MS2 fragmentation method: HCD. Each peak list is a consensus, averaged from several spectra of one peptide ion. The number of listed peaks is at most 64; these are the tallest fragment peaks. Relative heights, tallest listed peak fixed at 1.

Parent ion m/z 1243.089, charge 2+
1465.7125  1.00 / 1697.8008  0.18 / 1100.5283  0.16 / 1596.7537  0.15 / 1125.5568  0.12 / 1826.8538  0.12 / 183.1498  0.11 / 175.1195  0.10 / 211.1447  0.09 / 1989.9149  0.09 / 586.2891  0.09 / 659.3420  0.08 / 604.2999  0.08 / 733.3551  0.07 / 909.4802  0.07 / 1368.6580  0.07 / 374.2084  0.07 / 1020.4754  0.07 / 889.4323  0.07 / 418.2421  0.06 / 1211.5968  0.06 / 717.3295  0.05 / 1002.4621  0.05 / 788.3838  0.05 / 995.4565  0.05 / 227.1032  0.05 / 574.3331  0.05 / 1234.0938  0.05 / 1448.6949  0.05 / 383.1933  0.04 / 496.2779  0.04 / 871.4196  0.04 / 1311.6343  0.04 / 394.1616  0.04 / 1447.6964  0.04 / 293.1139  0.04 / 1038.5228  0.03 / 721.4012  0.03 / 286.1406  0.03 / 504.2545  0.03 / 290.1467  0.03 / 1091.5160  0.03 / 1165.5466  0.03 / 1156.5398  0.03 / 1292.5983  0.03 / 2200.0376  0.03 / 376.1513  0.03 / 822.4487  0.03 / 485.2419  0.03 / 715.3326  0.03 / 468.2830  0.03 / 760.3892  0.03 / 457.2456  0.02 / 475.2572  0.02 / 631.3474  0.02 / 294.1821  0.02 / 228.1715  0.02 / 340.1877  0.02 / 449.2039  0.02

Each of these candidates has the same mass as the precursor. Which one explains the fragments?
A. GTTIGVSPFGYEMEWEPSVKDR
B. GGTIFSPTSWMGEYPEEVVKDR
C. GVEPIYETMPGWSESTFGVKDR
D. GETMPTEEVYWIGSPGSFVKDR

Answer: C
Matched b and y ion counts: 3 for A, 4 for B, 27 for C and 3 for D.

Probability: 99%
Fragment ions: 175.1195 (y1) | 183.1498 (int(PI-CO)) | 211.1447 (int(PI)) | 227.1032 (int(EP)) | 228.1715 (int(VK)) | 286.1406 (b3) | 290.1467 (y2) | 293.1139 (int(YE)) | 340.1877 (int(EPI)) | 374.2084 (int(PIY)) | 376.1513 (int(YET-H2O)) | 383.1933 (b4) | 394.1616 (int(YET)) | 418.2421 (y3) | 468.2830 (a5) | 496.2779 (b5) | 574.3331 (y5) | 604.2999 (int(PIYET)) | 631.3474 (a6) | 659.3420 (b6) | 721.4012 (y6) | 733.3551 (y13++) | 760.3892 (a7) | 788.3838 (b7) | 822.4487 (y7) | 871.4196 (b8-H2O) | 889.4323 (b8) | 909.4802 (y8) | 995.4565 (y17++) | 1002.4621 (b9-H2O) | 1020.4754 (b9) | 1038.5228 (y9) | 1091.5160 (y19-H2O++) | 1100.5283 (y19++) | 1125.5568 (y10) | 1156.5398 (b11-H2O) | 1234.0938 (prec-H2O++) | 1311.6343 (y11) | 1368.6580 (y12) | 1448.6949 (y13-NH3) | 1465.7125 (y13) | 1596.7537 (y14) | 1697.8008 (y15) | 1826.8538 (y16) | 1989.9149 (y17) | 2200.0376 (y19)